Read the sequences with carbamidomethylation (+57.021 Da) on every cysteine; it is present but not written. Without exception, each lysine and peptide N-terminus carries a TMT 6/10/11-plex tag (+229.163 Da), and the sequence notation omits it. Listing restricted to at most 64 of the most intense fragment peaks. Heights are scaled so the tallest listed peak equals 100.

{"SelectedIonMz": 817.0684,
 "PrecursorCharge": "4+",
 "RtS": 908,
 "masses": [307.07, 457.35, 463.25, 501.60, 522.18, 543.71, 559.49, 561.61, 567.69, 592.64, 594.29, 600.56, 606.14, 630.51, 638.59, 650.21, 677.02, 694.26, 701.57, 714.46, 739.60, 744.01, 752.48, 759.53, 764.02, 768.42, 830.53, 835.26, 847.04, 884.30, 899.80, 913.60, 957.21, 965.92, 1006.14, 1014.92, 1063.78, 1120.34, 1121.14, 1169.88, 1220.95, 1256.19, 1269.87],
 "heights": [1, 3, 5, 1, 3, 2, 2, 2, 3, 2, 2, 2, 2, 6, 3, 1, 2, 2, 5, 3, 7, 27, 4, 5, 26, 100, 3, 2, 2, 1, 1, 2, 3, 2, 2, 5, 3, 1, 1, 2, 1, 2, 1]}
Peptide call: NNTAAET[Phospho]EDDES[Phospho]DGEDRGGGTSGS[Phospho]LRR
Reliability: 40%
Close rivals: NNTAAET[Phospho]EDDES[Phospho]DGEDRGGGTS[Phospho]GSLRR (prob. 30%); NNTAAET[Phospho]EDDES[Phospho]DGEDRGGGT[Phospho]SGSLRR (prob. 15%); NNTAAET[Phospho]EDDESDGEDRGGGTS[Phospho]GS[Phospho]LRR (prob. 5%)
The peaks do not settle the modification site.
Source protein: Nipped-B-like protein (NIPBL, Q6KC79)
Interpreted peaks under the best match:
592.64	y_11++
714.46	y_13++ +ED
1006.14	y_18++
1063.78	y_19++ +D
630.51	b_4
701.57	b_5 +A
830.53	b_6 +E
957.21	y_18-H3PO4++
638.59	y_18-H3PO4+++
1169.88	y_21-H3PO4++

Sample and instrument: The sample under study is from Homo sapiens. Sample details: strain: ALL-5 primary acute lymphoblastic leukemia cells; material: cells (G1 phase, elutriated); health: acute lymphoblastic leukemia; medium: Iscove's Modified Dulbecco's Medium with supplements; extract: phosphopeptide enriched (TiO2 and Fe-NTA). The proteins underwent trypsin digestion. The mass spectrometer was Orbitrap Fusion Lumos. Fragment tolerance: 0.5 m/z.